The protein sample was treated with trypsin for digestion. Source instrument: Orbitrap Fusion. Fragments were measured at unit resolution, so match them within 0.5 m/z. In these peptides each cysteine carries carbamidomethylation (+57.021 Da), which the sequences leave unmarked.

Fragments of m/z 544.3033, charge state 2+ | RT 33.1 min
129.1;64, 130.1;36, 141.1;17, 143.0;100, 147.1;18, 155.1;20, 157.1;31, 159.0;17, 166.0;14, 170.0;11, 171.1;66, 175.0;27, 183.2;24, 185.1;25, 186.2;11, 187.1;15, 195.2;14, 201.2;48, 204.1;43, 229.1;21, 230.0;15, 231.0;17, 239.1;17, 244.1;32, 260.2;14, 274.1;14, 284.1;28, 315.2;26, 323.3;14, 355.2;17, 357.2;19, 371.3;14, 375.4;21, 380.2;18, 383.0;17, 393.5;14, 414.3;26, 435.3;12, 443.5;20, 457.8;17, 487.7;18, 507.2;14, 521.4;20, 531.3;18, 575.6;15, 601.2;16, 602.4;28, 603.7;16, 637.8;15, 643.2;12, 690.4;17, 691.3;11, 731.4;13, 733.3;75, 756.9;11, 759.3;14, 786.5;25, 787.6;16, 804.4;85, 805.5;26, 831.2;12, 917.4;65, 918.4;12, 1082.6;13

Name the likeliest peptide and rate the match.
#1 AVIATEDQLK | 99%

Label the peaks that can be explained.
129.1  y1-H2O
143.0  a2
147.1  y1
171.1  b2
260.2  y2
284.1  b3
355.2  b4
733.3  y6
804.4  y7
805.5  y7 M+1
917.4  y8
918.4  y8 M+1

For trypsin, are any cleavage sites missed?
No missed cleavages.